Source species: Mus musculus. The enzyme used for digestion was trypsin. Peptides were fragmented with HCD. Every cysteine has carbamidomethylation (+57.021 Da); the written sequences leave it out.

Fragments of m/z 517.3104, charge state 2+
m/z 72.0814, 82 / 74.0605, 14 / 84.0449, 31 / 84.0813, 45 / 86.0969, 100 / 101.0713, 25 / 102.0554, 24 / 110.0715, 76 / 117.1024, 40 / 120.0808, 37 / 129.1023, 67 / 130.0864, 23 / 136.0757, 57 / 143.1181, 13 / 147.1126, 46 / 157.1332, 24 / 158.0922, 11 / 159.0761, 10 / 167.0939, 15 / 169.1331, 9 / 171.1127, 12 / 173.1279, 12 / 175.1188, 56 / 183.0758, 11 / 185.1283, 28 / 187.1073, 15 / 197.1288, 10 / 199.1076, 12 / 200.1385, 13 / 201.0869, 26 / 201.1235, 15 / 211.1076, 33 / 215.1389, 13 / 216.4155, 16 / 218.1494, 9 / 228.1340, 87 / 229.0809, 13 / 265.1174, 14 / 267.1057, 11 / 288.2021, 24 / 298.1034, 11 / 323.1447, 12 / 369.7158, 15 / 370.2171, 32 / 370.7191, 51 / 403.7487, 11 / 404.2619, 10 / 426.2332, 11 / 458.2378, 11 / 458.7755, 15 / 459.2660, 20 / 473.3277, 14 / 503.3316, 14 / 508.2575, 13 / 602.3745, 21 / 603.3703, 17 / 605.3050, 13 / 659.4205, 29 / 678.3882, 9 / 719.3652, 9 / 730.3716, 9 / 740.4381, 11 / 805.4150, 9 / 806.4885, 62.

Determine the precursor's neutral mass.
Taking the proton mass 1.00728 off the m/z and then multiplying by 2 gives 1032.606 Da.

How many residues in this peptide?
The peptide has 9 residues.

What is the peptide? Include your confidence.
VQFGVVTRK, 98%

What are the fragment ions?
immonium V = 72.08, immonium T = 74.06, immonium Q-NH3 = 84.04, immonium K-NH3 = 84.08, immonium Q = 101.07, immonium F = 120.08, y1-H2O = 129.10, y1-NH3 = 130.09, y1 = 147.11, a2 = 200.14, b2-NH3 = 211.11, b2 = 228.13, y7++ = 403.75, y3 = 404.26, y8-H2O++ = 458.78, y8-NH3++ = 459.27, y4 = 503.33, y6 = 659.42, y7 = 806.49

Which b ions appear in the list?
b2.